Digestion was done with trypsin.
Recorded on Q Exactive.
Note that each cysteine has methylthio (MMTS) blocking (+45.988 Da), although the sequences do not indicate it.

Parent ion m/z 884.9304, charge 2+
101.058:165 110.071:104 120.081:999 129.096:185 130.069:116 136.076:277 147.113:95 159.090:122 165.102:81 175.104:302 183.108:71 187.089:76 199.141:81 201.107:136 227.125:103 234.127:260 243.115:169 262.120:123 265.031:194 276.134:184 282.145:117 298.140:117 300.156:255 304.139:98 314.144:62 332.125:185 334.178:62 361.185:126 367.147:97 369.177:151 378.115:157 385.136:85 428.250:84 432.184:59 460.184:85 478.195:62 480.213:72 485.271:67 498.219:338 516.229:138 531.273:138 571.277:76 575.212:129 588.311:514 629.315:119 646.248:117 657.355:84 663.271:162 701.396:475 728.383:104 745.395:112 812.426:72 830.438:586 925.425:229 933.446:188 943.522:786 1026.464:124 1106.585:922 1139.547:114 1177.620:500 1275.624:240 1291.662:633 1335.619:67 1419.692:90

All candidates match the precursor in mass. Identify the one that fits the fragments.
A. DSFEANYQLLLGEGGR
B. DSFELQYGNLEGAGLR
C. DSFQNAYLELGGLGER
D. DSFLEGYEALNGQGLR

Option C. How many b and y ions does each candidate match? 2 for A, 0 for B, 10 for C and 0 for D.

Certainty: 99%
Assignments: 361.185 y3+ +GER | 588.311 y6+ +GGL | 701.396 y7+ +L | 830.438 y8+ +E | 943.522 y9+ +L | 1106.585 y10+ +Y | 1177.620 y11+ +A | 1291.662 y12+ +N | 478.195 b4+ | 663.271 b6+ +NA | 571.277 y6-NH3+ | 812.426 y8-H2O+ | 332.125 b3-H2O+ | 460.184 b4-H2O+ | 575.212 b5-NH3+ | 646.248 b6-NH3+ | 276.134 internal FQ | 282.145 internal ELG-H2O | 300.156 internal ELG | 314.144 internal QNA | 120.081 immonium F | 136.076 immonium Y